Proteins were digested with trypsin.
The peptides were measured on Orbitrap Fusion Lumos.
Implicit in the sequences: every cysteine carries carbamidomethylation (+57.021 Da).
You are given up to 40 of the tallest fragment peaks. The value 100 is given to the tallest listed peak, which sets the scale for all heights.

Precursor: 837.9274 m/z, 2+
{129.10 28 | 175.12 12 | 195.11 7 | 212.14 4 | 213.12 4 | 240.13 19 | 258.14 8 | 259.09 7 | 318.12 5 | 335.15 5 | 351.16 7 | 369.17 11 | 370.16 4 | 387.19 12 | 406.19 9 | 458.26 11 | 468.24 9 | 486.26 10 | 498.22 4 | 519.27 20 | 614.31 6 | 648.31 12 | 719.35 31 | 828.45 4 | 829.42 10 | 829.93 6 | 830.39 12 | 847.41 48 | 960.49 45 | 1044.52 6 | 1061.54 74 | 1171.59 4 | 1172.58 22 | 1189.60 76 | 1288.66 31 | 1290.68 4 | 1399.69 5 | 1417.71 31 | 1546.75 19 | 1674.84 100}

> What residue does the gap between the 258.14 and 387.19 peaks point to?
Observed difference: 129.05. Matching residue: glutamate (E). Residue mass: 129.04.

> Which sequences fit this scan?
1) KEEVQTLQAELACR, 99%

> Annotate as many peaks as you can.
1674.84 parent; 1189.60 y10; 1061.54 y9; 847.41 y7; 960.49 y8; 719.35 y6; 1417.71 y12; 1288.66 y11; 1172.58 y10-17; 519.27 y4; 1546.75 y13; 240.13 b2-18; 387.19 b3; 648.31 y5; 175.12 y1; 458.26 a4; 369.17 b3-18; 829.42 parent-17^2; 486.26 b4; 406.19 y3; 258.14 b2; 1044.52 y9-17; 614.31 b5; 335.15 y2; 1399.69 y12-18; 318.12 y2-17; 370.16 b3-17; 828.45 b7; 1171.59 y10-18

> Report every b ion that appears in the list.
b2, b3, b4, b5 and b7.

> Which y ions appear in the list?
y1, y2, y3, y4, y5, y6, y7, y8, y9, y10, y11, y12 and y13.

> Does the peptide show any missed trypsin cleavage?
Count: 1. Location: after K1.